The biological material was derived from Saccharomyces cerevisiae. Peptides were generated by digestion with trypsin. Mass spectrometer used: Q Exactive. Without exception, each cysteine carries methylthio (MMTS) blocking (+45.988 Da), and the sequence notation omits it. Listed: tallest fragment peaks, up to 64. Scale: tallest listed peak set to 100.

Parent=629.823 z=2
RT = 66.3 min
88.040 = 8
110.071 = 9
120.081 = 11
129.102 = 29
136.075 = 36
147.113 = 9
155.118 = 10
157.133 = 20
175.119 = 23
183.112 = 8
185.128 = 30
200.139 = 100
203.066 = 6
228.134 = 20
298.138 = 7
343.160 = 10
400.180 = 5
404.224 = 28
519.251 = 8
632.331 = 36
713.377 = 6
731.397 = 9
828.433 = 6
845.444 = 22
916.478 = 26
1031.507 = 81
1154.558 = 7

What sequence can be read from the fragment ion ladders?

A neutral mass of 1257.631 Da follows from the precursor at m/z 629.823 with charge 2+.

Reading the y ions from the C-terminus, with water plus a proton (19.018) as the start:
y1 175.119: +156.101 = R
y3 404.224: +229.105 = maybe Q + T; order not shown
y4 519.251: +115.027 = D
y5 632.331: +113.080 = L/I
y6 731.397: +99.066 = V
y7 845.444: +114.047 = N
y8 916.478: +71.034 = A
y9 1031.507: +115.029 = D
Difference between MH+ and the last y ion: 227.13 = maybe A + R, or L/I + N, or Q + V; order not shown

b-ion ladder, read starting at the N-terminus, from a single proton (1.007):
b2 228.134: +227.127 = maybe A + R, or L/I + N, or Q + V; order not shown
b3 343.160: +115.026 = D

Together the steps give (227.127 Da)DANVLD(229.105 Da)R, with each open stretch written as its mass. L = Leu or Ile.

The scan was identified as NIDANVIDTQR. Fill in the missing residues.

- NI: calculated 227.127, observed 227.127
- TQ: calculated 229.106, observed 229.105
Whole peptide: calculated 1257.631 Da, measured 1257.631.

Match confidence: confident
Annotated peaks:
200.139,a2
1031.507,y9
632.331,y5
404.224,y3
916.478,y8
175.119,y1
845.444,y7
228.134,b2
343.160,b3
731.397,y6
519.251,y4
88.040,immonium D
400.180,int. DANV